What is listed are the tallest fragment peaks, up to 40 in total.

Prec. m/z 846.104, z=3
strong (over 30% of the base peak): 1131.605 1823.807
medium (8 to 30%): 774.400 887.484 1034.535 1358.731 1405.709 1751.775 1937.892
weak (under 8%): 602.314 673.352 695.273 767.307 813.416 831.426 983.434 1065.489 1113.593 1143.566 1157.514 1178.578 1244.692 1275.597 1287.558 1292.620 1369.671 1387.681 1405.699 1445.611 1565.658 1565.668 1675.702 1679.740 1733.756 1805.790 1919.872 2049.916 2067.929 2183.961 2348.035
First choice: KELSSTMSSNINLPFITATAEGPK
Confidence: 0.90
Other candidates: n/a
Molecular formula: C110H182N28O38S
Intensity explained: 50%
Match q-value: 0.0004
Protein match: Chaperone protein DnaK (dnaK, Q182E8)
Order not fixed by the main ion series: K1-N10, P14-F15, T19-K24
Ions assigned: 602.31 (y6), 673.35 (y7), 774.40 (y8), 887.48 (y9), 1065.49 (b10), 1113.59 (y11-H2O), 1131.61 (y11), 1178.58 (b11), 1244.69 (y12), 1275.60 (b12-NH3), 1292.62 (b12), 1358.73 (y13), 1387.68 (b13-H2O), 1405.70 (b13)

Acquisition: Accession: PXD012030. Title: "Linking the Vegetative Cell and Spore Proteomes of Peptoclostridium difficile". The sample was prepared from Clostridioides difficile 630. Sample conditions: strain: 630; method: 15N metabolic labelling; ZIC-HILIC fractionation; nanoLC FT-ICR MS/MS. The peptides come from proteins digested with trypsin.